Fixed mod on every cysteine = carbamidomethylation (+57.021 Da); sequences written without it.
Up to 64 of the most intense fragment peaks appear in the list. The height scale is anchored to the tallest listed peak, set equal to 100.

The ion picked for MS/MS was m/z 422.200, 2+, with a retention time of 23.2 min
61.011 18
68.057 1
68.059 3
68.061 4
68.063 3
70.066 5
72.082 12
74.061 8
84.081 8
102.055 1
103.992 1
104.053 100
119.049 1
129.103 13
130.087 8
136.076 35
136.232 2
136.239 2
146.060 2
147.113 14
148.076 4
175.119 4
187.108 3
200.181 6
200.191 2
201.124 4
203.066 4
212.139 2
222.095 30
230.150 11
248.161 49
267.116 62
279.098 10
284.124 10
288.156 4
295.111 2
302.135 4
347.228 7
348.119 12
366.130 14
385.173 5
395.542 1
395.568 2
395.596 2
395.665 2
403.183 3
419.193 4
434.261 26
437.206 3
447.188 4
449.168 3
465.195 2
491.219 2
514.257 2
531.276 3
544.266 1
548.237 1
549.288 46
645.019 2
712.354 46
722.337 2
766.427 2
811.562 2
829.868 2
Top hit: MYDSVTK
Match confidence: 99%
Modifications: none; Chemical formula: C36H58N8O13S; Calculated monoisotopic mass: 842.3844 Da; Intensity explained: 80%; Bond coverage: 6 of 6; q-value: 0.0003; Precursor neutral mass: 842.385 Da; Order taken from the database: none
Interpreted peaks:
mz,ion
72.082,imm(V)
74.061,imm(T)
84.081,imm(K-NH3)
104.053,imm(M)
129.103,y1-H2O
130.087,y1-NH3
136.076,imm(Y)
147.113,y1
187.108,int(SV)
201.124,int(VT)
203.066,int(DS)
230.150,y2-H2O
248.161,y2
267.116,a2
279.098,int(YD)
284.124,int(DSV-H2O)
288.156,int(SVT)
295.111,b2
302.135,int(DSV)
347.228,y3
348.119,int(YDS-H2O)
366.130,int(YDS)
403.183,int(DSVT)
434.261,y4
465.195,int(YDSV)
531.276,y5-H2O
549.288,y5
712.354,y6

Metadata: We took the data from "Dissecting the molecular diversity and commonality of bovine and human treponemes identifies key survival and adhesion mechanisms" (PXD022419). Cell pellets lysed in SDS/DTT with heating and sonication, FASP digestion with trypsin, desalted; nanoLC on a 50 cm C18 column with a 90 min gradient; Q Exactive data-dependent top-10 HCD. The sample: organism: Treponema phagedenis; material: cell pellet. Digestion enzyme: trypsin. Acquired on Q Exactive.